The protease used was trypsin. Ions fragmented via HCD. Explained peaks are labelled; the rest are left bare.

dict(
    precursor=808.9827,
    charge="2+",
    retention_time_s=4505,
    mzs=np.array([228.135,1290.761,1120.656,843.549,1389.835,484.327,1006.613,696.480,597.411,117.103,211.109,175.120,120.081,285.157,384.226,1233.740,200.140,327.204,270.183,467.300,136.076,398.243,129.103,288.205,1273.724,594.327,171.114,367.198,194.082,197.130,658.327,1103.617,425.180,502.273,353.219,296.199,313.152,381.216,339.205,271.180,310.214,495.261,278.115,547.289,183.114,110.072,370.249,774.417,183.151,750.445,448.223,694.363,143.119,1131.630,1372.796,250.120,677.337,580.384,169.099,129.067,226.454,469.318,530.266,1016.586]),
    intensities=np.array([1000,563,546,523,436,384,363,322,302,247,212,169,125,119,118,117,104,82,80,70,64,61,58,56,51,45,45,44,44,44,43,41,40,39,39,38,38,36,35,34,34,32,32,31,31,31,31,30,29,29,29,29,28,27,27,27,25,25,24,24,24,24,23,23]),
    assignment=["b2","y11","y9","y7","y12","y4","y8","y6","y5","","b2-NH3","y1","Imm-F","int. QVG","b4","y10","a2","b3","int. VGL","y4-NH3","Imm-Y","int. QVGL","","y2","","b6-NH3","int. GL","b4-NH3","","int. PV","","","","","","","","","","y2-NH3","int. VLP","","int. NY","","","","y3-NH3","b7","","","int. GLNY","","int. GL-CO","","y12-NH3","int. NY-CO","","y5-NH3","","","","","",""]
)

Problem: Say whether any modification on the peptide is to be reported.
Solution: No modifications to list.

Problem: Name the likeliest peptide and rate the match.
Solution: VQVGLNYFVLPVIR
P(correct): 99%

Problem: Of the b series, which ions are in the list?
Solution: b2, b3, b4 and b7.

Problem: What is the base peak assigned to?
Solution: m/z 228.135 represents b2, namely the first 2 residues (VQ), charge 1+.

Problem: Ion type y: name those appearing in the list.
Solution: y1, y2, y4, y5, y6, y7, y8, y9, y10, y11 and y12.

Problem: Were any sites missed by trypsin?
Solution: Missed sites: 0.